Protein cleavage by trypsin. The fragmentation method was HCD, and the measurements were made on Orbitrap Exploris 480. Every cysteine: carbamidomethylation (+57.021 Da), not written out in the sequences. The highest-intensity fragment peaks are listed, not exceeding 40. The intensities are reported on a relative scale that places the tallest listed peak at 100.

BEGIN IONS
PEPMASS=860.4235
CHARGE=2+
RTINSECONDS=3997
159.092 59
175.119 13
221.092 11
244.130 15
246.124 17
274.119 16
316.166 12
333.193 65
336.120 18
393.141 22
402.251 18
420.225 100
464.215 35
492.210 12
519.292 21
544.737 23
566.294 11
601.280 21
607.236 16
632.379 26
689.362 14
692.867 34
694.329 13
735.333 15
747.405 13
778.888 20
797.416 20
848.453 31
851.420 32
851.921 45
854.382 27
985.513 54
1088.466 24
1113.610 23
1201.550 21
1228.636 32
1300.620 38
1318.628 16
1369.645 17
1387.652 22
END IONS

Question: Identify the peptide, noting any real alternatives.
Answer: YGDGVDKHTDLVSWK
Confidence: firm, 99%

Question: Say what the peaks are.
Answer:
y_2: 333.193
y_3: 420.225
y_4: 519.292
y_5: 632.379
y_6: 747.405
y_7: 848.453
y_8: 985.513
y_9: 1113.610
y_10: 1228.636
y_12++: 692.867
y_14++: 778.888
b_2: 221.092
b_3: 336.120
b_4: 393.141
b_5: 492.210
b_6: 607.236
b_7: 735.333
b_10: 1088.466
b_10++: 544.737
b_11: 1201.550
b_11++: 601.280
b_12: 1300.620
b_13: 1387.652
b_13++: 694.329
y_2-NH3: 316.166
b_8-H2O: 854.382
b_13-H2O: 1369.645
a_5: 464.215
parent-H2O++: 851.420
internal DK: 244.130
internal SW-CO: 246.124
internal SW: 274.119
imm. W: 159.092
parent-H2O++ 13C: 851.921

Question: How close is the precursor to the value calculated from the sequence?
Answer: We calculate m/z 860.4205, so the error is +3.5 ppm.